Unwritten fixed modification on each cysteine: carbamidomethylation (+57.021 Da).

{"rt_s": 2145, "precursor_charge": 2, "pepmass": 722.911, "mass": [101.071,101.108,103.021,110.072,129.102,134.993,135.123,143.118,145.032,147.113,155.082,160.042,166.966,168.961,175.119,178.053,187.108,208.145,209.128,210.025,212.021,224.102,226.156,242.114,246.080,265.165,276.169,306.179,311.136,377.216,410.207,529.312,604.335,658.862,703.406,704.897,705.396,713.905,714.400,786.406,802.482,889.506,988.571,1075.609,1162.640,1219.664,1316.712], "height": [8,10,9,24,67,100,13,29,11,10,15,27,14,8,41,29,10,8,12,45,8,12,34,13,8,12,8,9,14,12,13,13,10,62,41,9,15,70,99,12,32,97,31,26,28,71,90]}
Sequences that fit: {"KPGSSVSVVQVTTR": "confident"}
PTMs: none | Molecular formula: C61H109N19O21 | Calculated mass: 1443.8045 Da | Share of listed intensity explained: 65% | Bonds covered: 12 of 13
Fragment annotation: parent-NH3++ at 714.400; y8+ at 889.506; y13+ at 1316.712; y12+ at 1219.664; parent-H2O++ at 713.905; y13++ at 658.862; y1+ at 175.119; y6+ at 703.406; b2+ at 226.156; y7+ at 802.482; y9+ at 988.571; y11+ at 1162.640; y10+ at 1075.609; internal PG at 155.082; internal PGS at 242.114; y10-H2O++ at 529.312; b2-NH3+ at 209.128; b3-H2O+ at 265.165; y3+ at 377.216; internal PGS-H2O at 224.102; a1+ at 101.108; internal SV at 187.108; y5+ at 604.335; y2+ at 276.169; imm Q at 101.071; b2-H2O+ at 208.145

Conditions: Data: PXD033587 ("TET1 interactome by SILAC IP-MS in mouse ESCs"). Source species: Mus musculus. Recorded for this sample: material: embryonic stem cells; silac mix: Tet1 FLAG IP (light) vs empty vector IP (heavy). The sample was digested using trypsin. For these measurements the instrument was LTQ Orbitrap Velos and fragmentation was done by HCD.